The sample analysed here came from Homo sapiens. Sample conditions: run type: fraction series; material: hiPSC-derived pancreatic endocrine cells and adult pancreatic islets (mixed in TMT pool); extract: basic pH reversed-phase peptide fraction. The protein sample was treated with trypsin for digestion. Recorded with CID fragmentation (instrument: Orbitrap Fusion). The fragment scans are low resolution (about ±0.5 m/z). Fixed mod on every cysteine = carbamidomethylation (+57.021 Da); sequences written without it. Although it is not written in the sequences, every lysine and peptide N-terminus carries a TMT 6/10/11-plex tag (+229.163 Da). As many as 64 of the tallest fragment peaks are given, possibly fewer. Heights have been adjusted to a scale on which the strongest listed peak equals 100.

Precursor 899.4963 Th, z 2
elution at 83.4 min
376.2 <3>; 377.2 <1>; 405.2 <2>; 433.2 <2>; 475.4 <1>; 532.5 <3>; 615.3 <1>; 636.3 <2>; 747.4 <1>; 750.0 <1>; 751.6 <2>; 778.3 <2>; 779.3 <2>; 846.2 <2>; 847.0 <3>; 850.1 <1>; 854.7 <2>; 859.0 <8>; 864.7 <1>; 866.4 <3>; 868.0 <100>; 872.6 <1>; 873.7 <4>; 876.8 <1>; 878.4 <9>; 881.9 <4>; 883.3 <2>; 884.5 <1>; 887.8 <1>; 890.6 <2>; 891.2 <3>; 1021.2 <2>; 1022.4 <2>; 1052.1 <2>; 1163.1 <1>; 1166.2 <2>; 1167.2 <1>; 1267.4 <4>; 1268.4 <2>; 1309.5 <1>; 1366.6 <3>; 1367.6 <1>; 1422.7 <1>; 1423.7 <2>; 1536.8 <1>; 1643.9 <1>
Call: M[Oxidation]LGTEGGEGFVVK 0.90
Formula: C74[13C]8H134N16[15N]2O24S; Monoisotopic mass: 1796.9748 Da; Matched intensity: 6%; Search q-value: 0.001; From protein: Heterogeneous nuclear ribonucleoprotein H (HNRNPH1, P31943); Species: Homo sapiens; Neutral mass: 1796.978 Da; Order taken from the database: M1-E5, G9-V12
Labelled peaks: y1 +K = 376.2, y5 = 778.3, y8 +GGE = 1021.2, b7 = 891.2, y1 isotope = 377.2